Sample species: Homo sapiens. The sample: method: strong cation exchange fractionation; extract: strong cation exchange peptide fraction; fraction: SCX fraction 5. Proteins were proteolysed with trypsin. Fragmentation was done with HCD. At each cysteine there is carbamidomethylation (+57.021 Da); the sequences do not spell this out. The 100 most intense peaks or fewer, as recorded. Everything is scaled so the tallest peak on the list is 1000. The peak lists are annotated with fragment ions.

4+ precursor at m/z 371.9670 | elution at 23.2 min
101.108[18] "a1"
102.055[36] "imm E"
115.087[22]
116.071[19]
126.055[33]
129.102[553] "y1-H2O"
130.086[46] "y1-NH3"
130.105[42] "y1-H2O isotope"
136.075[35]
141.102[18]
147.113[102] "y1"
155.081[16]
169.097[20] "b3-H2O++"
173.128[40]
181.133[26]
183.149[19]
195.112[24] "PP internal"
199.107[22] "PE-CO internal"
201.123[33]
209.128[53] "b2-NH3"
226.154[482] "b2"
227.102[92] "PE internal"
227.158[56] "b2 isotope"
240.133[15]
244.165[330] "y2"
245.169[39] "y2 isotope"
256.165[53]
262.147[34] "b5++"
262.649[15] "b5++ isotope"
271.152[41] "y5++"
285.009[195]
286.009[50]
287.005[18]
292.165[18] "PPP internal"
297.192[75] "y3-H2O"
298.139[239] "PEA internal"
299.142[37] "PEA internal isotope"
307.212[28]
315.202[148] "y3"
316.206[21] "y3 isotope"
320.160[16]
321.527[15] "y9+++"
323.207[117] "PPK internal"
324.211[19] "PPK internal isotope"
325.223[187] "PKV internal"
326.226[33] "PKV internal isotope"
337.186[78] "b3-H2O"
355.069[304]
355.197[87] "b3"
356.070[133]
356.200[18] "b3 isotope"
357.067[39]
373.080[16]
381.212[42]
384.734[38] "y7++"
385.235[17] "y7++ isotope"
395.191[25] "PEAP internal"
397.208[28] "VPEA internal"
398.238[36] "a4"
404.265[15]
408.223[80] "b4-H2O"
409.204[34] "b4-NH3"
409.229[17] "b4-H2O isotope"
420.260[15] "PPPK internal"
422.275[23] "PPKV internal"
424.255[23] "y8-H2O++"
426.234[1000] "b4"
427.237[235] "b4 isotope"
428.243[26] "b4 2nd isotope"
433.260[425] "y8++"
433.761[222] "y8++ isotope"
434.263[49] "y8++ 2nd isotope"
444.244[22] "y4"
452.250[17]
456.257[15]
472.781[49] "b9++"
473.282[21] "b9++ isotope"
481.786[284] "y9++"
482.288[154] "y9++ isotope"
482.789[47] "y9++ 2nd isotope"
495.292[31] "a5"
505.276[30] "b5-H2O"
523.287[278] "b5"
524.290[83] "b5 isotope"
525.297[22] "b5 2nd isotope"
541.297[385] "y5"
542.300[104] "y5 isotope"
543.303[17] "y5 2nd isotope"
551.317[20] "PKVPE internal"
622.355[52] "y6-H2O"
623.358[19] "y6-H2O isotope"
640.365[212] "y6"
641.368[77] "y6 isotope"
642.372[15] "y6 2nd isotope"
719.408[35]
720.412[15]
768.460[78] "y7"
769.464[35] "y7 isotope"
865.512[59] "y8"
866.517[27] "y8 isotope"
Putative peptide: KPEAPPPKVPEAPK
Confidence in the match: 98%
Calculated mass: 1483.8399 Da | Error: -0.7 ppm | Protein match: Titin (TTN, Q8WZ42) | Location: 11444-11457 | Observed mass: 1483.839 Da